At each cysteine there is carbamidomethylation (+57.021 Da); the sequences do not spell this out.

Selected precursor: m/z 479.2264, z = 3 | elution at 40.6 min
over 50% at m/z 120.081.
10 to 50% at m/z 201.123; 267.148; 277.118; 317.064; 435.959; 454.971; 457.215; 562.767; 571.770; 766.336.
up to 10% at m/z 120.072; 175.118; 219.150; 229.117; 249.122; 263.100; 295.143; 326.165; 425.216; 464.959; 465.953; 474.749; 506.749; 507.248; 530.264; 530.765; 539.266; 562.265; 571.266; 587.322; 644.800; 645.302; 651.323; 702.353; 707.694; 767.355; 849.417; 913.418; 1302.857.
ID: FFEVFDNSM(ox)KR
Confidence: confident, 99%
PTMs: oxidation on M9 | Elemental formula: C65H94N16O19S | Theoretical neutral mass: 1434.6602 Da | Precursor mass error: -2.0 ppm | Bonds covered: 7 of 10 | Protein: Transformation/transcription domain-associated protein (TRRAP, Q9Y4A5) | Location: 2458-2468 | Protein's organism: Homo sapiens | Observed mass: 1434.657 Da
Interpreted peaks:
120.081 → immonium F
175.118 → y1
201.123 → int(EV-CO)
229.117 → int(EV)
249.122 → int(FE-CO)
263.100 → int(FD)
267.148 → a2
277.118 → int(FE)
295.143 → b2
326.165 → y5 2+
425.216 → y7-CH4SO 2+
457.215 → y7 2+
474.749 → y8-CH4SO 2+
506.749 → y8 2+
507.248 → y8 2+ M+1
539.266 → y9-CH4SO 2+
562.265 → y9-H2O 2+
571.266 → y9 2+
571.770 → y9 2+ M+1
587.322 → y5-CH4SO
644.800 → y10 2+
651.323 → y5
702.353 → y6-CH4SO
766.336 → y6
849.417 → y7-CH4SO
913.418 → y7

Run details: The biological source of the sample is Homo sapiens. Digested with trypsin. Fragmentation type: HCD.